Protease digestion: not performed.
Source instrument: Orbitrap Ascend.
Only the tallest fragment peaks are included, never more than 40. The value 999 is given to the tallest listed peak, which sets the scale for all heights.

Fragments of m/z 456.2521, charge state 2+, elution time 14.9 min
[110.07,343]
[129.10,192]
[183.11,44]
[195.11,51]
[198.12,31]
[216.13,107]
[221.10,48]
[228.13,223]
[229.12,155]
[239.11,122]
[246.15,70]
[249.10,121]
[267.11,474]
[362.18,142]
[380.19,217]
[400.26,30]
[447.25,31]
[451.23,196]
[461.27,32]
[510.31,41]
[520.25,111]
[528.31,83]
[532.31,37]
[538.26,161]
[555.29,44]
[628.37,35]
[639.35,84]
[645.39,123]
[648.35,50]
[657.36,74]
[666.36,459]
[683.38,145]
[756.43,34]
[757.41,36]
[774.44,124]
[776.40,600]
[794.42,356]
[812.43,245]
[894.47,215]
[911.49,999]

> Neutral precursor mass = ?
(m/z − 1.00728) × 2 = 910.490 Da.

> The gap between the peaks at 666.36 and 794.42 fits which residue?
The difference is 128.06, which corresponds to glutamine (Q), residue mass 128.06.

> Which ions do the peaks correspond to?
- 246.15: y2
- 461.27: y4
- 532.31: y5
- 645.39: y6
- 774.44: y7
- 267.11: b2
- 380.19: b3
- 451.23: b4
- 538.26: b5
- 666.36: b6
- 794.42: b7
- 228.13: y2-H2O
- 229.12: y2-NH3
- 628.37: y6-NH3
- 756.43: y7-H2O
- 757.41: y7-NH3
- 249.10: b2-H2O
- 362.18: b3-H2O
- 520.25: b5-H2O
- 648.35: b6-H2O
- 776.40: b7-H2O
- 239.11: a2
- 447.25: prec-H2O++
- 911.49: prec
- 198.12: SK-H2O internal
- 216.13: SK internal
- 400.26: IASK internal
- 110.07: H immonium

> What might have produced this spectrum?
HEIASKQV
Assignment confidence: almost certain